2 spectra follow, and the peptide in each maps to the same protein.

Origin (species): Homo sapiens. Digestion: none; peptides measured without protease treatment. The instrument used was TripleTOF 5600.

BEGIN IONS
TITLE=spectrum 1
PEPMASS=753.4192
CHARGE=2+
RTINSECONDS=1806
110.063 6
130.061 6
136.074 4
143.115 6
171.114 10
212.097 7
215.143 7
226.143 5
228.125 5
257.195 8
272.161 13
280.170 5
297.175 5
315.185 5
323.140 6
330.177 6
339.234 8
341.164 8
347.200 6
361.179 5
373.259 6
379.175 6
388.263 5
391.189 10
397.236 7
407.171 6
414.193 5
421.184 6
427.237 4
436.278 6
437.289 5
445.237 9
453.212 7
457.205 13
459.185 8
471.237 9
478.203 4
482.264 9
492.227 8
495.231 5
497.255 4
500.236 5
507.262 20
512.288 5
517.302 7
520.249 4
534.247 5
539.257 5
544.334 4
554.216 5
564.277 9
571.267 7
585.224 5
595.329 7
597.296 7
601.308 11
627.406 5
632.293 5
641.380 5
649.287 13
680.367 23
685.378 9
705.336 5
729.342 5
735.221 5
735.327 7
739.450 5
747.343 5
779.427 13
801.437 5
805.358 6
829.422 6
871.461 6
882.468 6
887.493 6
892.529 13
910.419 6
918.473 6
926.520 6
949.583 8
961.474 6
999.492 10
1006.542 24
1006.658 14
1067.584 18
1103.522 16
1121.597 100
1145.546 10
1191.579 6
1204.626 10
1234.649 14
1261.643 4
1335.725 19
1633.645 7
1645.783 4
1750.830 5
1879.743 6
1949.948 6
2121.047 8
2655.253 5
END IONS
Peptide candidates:
* AVTLDGGLVYEAGLK - 99%
Fragment matches:
- y(4), 388.263
- y(5), 517.302
- y(6), 680.367
- y(7), 779.427
- y(8), 892.529
- y(10), 1006.542
- y(11), 1121.597
- y(12), 1234.649
- y(13), 1335.725
- b(2), 171.114
- b(3), 272.161
- b(5)-H2O, 482.264
- imm. Y, 136.074

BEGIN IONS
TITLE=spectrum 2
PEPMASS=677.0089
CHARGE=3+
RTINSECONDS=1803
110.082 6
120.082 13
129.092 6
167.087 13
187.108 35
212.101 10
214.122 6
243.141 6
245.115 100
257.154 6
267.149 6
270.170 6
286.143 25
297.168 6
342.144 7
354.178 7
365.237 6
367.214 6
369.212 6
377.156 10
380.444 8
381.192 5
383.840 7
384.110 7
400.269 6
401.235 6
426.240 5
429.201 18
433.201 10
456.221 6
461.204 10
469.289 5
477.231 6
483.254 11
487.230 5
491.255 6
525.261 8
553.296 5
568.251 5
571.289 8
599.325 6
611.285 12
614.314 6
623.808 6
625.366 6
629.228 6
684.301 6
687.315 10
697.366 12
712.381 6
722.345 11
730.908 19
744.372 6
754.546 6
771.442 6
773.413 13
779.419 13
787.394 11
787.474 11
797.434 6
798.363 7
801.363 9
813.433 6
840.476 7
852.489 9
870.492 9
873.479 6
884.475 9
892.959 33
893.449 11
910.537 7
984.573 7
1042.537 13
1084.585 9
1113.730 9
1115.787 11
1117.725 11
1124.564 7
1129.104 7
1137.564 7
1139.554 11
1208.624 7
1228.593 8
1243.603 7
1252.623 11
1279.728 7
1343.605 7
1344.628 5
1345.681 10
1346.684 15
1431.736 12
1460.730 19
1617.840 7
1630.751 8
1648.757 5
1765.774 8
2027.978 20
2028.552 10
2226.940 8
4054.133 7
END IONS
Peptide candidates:
* DVAFVKHSTVFDNLPNPE - 99%
Fragment matches:
- y(2), 245.115
- y(4), 456.221
- y(7), 798.363
- b(3), 286.143
- b(7), 797.434
- b(8), 884.475
- b(10), 1084.585
- b(12), 1346.684
- b(13), 1460.730
- b(16)++, 892.959
- b(7)-H2O, 779.419
- b(13)-NH3++, 722.345
- a(2), 187.108
- imm. F, 120.082

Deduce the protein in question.
Serotransferrin (TF, Q29443, Bos taurus).

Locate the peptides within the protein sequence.
AVTLDGGLVYEAGLK (77-91), DVAFVKHSTVFDNLPNPE (224-241).

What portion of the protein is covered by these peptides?
Covered residues: 33/704 (5%).